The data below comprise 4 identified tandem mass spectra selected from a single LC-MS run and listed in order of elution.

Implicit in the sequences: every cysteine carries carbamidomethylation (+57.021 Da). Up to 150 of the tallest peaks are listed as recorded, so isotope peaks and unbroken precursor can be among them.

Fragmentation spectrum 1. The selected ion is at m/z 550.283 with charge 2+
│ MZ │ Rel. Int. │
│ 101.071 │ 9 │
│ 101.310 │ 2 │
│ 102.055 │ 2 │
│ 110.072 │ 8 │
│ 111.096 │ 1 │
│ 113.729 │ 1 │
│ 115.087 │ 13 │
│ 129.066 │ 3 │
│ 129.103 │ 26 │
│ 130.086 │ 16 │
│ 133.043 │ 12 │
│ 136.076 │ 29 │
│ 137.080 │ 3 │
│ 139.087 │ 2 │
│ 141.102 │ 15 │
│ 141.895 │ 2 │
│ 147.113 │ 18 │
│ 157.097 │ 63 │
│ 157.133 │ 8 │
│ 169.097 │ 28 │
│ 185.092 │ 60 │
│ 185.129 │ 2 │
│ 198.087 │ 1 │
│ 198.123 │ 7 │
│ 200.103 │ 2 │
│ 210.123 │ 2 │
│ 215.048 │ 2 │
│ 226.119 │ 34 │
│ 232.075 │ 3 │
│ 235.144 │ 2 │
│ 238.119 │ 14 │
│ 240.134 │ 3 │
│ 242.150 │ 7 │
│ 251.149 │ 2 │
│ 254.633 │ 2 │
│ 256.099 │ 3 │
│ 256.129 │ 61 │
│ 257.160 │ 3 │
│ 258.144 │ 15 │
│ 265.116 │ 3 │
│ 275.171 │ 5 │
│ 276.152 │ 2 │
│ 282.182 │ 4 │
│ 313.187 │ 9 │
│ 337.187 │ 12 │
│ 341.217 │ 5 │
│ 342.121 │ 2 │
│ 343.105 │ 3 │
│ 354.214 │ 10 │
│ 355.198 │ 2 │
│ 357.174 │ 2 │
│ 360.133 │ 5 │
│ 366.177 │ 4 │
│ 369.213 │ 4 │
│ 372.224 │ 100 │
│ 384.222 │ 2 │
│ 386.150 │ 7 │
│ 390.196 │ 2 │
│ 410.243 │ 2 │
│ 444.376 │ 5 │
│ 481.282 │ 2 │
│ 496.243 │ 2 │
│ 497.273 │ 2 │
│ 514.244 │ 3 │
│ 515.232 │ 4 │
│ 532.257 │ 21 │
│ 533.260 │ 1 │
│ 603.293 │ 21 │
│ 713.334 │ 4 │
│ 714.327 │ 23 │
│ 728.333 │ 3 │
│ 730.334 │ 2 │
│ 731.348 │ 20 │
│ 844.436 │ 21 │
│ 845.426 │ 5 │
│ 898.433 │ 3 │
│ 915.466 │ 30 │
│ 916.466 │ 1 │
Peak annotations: 147.113 = y1, 275.171 = y2, 372.224 = y3, 532.257 = y4, 603.293 = y5, 731.348 = y6, 366.177 = y6 2+, 844.436 = y7, 915.466 = y8, 185.092 = b2, 256.129 = b3, 369.213 = b4, 497.273 = b5, 728.333 = b7, 129.103 = y1-H2O, 130.086 = y1-NH3, 257.160 = y2-H2O, 258.144 = y2-NH3, 354.214 = y3-H2O, 355.198 = y3-NH3, 514.244 = y4-H2O, 515.232 = y4-NH3, 714.327 = y6-NH3, 238.119 = b3-H2O, 157.097 = a2, 341.217 = a4, 141.102 = int(PA-CO), 157.133 = int(AL-CO), 169.097 = int(PA), 185.129 = int(AL), 198.123 = int(PQ-CO), 200.103 = int(QA), 226.119 = int(PQ), 232.075 = int(AC), 242.150 = int(LQ), 282.182 = int(PAL), 313.187 = int(ALQ), 360.133 = int(QAC), 384.222 = int(ALQA), 386.150 = int(CPQ), 410.243 = int(PALQ), 101.071 = imm. Q, 133.043 = imm. C(cam), 533.260 = y4 isotope, 916.466 = y8 isotope
Shortlist:
1. SPALQACPQK, probability 0.99

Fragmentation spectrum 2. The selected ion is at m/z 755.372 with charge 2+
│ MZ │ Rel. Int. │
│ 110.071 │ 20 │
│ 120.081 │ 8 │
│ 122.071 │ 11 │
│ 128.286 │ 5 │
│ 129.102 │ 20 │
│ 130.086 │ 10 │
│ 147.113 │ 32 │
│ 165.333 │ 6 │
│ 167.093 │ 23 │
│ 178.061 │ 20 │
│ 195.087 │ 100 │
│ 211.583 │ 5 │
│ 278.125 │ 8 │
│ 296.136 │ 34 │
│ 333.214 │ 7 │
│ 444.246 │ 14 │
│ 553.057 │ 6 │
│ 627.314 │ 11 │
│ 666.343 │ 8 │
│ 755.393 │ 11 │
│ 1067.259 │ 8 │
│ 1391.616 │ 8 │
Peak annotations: 147.113 = y1, 333.214 = y3, 666.343 = y6, 195.087 = b2, 296.136 = b3, 129.102 = y1-H2O, 130.086 = y1-NH3, 278.125 = b3-H2O, 167.093 = a2, 110.071 = imm. H, 120.081 = imm. F
Shortlist:
1. GHTYQKEFADSVK, probability 0.90

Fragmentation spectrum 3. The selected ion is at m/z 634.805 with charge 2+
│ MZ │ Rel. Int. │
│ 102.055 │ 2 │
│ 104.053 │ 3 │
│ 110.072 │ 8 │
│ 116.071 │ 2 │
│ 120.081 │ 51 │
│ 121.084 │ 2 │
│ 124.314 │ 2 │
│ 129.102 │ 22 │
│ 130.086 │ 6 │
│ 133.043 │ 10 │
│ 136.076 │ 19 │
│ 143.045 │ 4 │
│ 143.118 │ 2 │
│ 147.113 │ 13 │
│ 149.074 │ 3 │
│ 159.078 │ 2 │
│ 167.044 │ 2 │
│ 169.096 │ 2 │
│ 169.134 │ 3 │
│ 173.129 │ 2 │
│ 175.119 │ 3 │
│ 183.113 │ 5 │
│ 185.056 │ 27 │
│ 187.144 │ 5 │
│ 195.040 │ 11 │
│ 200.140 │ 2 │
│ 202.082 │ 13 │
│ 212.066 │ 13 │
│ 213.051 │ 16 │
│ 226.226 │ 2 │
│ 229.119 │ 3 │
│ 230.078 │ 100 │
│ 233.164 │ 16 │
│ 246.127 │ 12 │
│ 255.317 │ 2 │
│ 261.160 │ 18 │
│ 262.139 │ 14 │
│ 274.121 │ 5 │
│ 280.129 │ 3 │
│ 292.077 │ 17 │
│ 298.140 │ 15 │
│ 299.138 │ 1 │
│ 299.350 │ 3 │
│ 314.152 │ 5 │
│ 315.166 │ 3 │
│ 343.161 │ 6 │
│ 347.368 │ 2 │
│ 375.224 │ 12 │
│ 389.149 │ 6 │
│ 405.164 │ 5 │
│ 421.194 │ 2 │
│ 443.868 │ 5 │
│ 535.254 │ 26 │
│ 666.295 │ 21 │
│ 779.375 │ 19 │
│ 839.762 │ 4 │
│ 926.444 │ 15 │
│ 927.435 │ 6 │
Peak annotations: 147.113 = y1, 262.139 = y2, 375.224 = y3, 535.254 = y4, 666.295 = y5, 779.375 = y6, 926.444 = y7, 230.078 = b2, 343.161 = b3, 129.102 = y1-H2O, 130.086 = y1-NH3, 212.066 = b2-H2O, 213.051 = b2-NH3, 202.082 = a2, 315.166 = a3, 229.119 = int(LD), 233.164 = int(IF-CO), 246.127 = int(CL-CO), 261.160 = int(IF), 274.121 = int(CL), 292.077 = int(MC), 389.149 = int(CLD), 405.164 = int(IMC), 104.053 = imm. M, 120.081 = imm. F, 133.043 = imm. C(cam), 121.084 = imm. F isotope
Shortlist:
1. DNIFIMCLDK, probability 0.99

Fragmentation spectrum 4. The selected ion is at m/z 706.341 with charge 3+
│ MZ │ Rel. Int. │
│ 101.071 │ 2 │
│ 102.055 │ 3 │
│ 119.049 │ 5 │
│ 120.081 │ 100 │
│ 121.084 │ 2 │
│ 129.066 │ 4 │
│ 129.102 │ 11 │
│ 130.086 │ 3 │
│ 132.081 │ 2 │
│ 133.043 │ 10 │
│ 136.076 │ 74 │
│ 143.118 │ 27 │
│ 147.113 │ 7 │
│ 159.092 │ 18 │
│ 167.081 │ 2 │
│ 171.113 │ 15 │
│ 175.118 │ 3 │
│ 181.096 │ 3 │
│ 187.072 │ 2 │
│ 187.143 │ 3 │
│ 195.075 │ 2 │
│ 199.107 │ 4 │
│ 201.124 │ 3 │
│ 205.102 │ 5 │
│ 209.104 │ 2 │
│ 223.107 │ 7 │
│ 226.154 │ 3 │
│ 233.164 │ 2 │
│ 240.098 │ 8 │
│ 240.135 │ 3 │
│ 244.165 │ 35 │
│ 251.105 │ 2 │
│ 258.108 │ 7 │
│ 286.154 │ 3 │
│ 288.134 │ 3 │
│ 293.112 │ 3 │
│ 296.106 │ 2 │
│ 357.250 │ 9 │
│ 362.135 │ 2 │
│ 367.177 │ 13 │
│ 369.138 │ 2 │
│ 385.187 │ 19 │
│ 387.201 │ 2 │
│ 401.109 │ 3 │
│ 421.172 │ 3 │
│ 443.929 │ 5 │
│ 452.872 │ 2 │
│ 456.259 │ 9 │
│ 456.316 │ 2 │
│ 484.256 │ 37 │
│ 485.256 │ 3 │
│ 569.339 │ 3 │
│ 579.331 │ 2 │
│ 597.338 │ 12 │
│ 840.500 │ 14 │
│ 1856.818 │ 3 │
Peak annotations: 147.113 = y1, 244.165 = y2, 357.250 = y3, 456.316 = y4, 840.500 = y7, 171.113 = b2, 129.102 = y1-H2O, 130.086 = y1-NH3, 226.154 = y2-H2O, 240.135 = b3-H2O, 1856.818 = b15-NH3, 143.118 = a2, 181.096 = int(PT-H2O), 199.107 = int(PT), 201.124 = int(LS), 223.107 = int(SY-CO), 240.098 = int(EQ-H2O), 251.105 = int(SY), 258.108 = int(EQ), 286.154 = int(WV), 288.134 = int(TW), 293.112 = int(YE), 367.177 = int(PTW-H2O), 385.187 = int(PTW), 387.201 = int(TWV), 421.172 = int(YEQ), 484.256 = int(PTWV), 597.338 = int(PTWVI), 101.071 = imm. Q, 102.055 = imm. E, 120.081 = imm. F, 133.043 = imm. C(cam), 136.076 = imm. Y, 159.092 = imm. W, 121.084 = imm. F isotope, 485.256 = int(PTWV) isotope
Shortlist:
1. GLSYEQECYFPTWVIPK, probability 0.90

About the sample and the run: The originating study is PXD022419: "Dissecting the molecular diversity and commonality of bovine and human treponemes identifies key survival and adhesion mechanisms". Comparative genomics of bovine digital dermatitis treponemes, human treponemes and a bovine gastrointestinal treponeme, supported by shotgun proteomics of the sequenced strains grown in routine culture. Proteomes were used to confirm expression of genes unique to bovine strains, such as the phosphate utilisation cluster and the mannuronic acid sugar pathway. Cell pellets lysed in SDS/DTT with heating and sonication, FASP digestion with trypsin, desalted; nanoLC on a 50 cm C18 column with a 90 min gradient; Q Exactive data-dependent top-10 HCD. Experimental condition: material: cell pellet. Proteins were proteolysed with trypsin. Acquired on Q Exactive.